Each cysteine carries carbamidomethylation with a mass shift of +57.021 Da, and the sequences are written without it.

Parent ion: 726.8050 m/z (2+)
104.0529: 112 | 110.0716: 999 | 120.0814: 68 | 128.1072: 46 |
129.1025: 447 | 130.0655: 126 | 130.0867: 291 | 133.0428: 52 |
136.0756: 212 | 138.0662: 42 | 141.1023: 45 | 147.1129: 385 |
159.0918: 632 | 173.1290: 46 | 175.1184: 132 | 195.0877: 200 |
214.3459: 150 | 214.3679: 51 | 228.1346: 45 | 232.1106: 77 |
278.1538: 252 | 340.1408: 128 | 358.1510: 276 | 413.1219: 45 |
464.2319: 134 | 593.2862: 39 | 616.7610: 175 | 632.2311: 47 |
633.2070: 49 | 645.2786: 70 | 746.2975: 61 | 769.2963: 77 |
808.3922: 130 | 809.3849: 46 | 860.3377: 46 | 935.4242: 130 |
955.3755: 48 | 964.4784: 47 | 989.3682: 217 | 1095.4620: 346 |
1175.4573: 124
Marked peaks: 104.0529 Imm-M, 110.0716 Imm-H, 129.1025 y1-18, 130.0867 y1-17, 133.0428 Imm-C(cam), 136.0756 Imm-Y, 147.1129 y1, 159.0918 Imm-W, 195.0877 int(GH), 228.1346 int(LN), 278.1538 y2, 340.1408 b3-18, 358.1510 b3, 413.1219 int(HCD), 464.2319 y3, 616.7610 y9^2+, 633.2070 b5, 645.2786 y10^2+, 746.2975 b6, 860.3377 b7, 935.4242 y7, 989.3682 b8, 1095.4620 y8, 1175.4573 b9
Peptide call: YGHCDLNEWMK
Match confidence: very high
Other possibilities: none found
Theoretical neutral mass: 1451.5962 Da
Error: -0.5 ppm
Backbone bonds with an ion: 10 of 10
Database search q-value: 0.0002
Order not fixed by the main ion series: none

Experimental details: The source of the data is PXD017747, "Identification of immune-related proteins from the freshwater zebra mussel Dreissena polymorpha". This one is from Dreissena polymorpha. Proteins were digested with trypsin. The experiment used Q Exactive HF as its mass spectrometer.